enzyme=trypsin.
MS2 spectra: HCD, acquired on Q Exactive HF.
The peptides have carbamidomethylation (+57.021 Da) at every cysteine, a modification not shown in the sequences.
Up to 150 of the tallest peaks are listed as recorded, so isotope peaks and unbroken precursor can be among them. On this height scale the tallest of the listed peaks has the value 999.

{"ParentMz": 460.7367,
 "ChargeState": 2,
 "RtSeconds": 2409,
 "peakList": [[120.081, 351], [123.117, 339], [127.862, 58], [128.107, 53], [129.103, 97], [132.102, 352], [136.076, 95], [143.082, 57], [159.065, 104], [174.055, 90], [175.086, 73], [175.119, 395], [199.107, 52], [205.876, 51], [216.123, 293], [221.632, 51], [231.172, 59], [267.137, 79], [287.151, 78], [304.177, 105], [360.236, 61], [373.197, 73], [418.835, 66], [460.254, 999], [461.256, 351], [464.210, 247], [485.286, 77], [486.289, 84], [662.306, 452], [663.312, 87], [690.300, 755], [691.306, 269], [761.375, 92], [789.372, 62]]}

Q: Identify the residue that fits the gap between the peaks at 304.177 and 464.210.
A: A residue mass of 160.031, that of cysteine (C) with carbamidomethylation, matches the observed gap of 160.033.

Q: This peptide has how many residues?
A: It contains 7 residues.

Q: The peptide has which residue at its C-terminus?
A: That is leucine or isoleucine (L/I).

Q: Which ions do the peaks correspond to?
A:
132.102: y1 +L
231.172: y2 +V
304.177: b2 +FR
464.210: b3 +C
690.300: b5 +PE
789.372: b6 +V
287.151: b2-NH3
662.306: a5
761.375: a6
120.081: imm(F)
663.312: a5 isotope
691.306: b5 isotope

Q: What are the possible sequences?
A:
- FRCPEVL 90%

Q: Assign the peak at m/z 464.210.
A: m/z 464.210 is due to b3, that is, the first 3 residues (FRC), charge 1+.

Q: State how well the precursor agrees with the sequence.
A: The mass error is +0.3 ppm, as the calculated m/z is 460.7366.

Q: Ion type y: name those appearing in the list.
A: y1 and y2.

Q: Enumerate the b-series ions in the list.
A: b2, b3, b5 and b6.